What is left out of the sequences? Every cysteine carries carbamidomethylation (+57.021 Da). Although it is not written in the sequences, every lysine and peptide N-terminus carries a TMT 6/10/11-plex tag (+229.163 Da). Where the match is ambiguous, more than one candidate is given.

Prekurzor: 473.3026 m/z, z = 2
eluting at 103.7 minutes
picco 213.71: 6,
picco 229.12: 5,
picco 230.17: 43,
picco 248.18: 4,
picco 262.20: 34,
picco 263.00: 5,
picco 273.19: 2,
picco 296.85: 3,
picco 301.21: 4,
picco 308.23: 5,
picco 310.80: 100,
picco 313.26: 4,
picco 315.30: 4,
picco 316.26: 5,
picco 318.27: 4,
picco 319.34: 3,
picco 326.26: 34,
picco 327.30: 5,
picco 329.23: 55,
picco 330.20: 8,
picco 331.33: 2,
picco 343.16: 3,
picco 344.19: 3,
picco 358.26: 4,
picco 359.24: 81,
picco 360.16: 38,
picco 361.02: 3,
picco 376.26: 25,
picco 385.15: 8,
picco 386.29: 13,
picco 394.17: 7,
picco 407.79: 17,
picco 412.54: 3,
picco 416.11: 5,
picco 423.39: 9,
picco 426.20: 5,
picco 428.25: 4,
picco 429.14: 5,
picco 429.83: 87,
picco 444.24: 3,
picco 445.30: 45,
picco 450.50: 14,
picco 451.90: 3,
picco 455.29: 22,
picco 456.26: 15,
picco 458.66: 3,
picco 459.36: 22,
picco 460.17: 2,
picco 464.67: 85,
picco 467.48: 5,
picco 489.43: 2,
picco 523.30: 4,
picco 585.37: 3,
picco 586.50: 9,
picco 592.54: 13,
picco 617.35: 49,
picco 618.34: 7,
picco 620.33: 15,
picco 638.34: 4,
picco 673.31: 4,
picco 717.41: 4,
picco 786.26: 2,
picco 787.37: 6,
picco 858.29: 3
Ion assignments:
229.12	y2
326.26	y3
423.39	y4
617.35	y6
329.23	b1
426.20	b2
523.30	b3
620.33	b4
717.41	b5
308.23	y3-H2O
301.21	a1
464.67	prec-H2O²⁺
618.34	y6 isotope
Assignment: VPPPPPI (confidence 90%); alternatively VPPPPPL (confidence 5%)
Leucine and isoleucine cannot be told apart here.
PTMs: only the fixed ones; Calculated mass: 944.5898 Da; Precursor mass error: +0.9 ppm; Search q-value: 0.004; Peptide ends: one end was not made by the enzyme; Stretches of unproven order: P6-I7

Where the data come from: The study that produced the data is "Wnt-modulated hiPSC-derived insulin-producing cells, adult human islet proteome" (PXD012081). The material is from Homo sapiens. The sample: run type: fraction series; material: hiPSC-derived pancreatic endocrine cells and adult pancreatic islets (mixed in TMT pool); extract: basic pH reversed-phase peptide fraction. The peptides result from digestion with trypsin. The mass spectrometer used was Orbitrap Fusion, with CID as the fragmentation method. Fragment m/z values are accurate only to about 0.5.